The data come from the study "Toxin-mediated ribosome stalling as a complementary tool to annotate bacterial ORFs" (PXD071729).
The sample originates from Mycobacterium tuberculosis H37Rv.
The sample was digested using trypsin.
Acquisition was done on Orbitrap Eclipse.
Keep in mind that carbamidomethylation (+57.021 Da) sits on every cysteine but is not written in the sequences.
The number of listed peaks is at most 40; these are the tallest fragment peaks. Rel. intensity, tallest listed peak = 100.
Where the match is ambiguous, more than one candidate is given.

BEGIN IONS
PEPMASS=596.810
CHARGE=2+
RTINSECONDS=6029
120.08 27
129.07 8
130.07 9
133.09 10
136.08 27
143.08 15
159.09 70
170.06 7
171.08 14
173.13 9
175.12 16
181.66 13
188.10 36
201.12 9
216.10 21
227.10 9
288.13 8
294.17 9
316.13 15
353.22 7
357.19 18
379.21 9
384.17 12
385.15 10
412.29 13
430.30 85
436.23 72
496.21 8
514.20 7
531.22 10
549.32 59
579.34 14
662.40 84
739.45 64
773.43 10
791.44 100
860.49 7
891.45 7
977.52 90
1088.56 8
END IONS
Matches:
* NTWELLGGFR 99%
Mods: none
Molecular formula: C55H81N15O15
Monoisotopic mass: 1191.6037 Da
Share of listed intensity explained: 64%
Backbone bonds with an ion: 7 of 9
From protein: Putative diacyglycerol O-acyltransferase Rv3087 (Rv3087, P9WKB1)
Protein positions: 442-451
Precursor neutral mass: 1191.605 Da
Order not shown by the fragments: N1-T2, G8-F9
Labelled peaks: 120.08 is Imm-F, 159.09 is Imm-W, 175.12 is y1, 188.10 is a2, 216.10 is b2, 288.13 is internal-TW, 316.13 is internal-WE, 379.21 is y3, 384.17 is b3-H2O, 385.15 is b3-NH3, 436.23 is y4, 514.20 is b4-NH3, 531.22 is b4, 549.32 is y5, 662.40 is y6, 773.43 is y7-H2O, 791.44 is y7, 977.52 is y8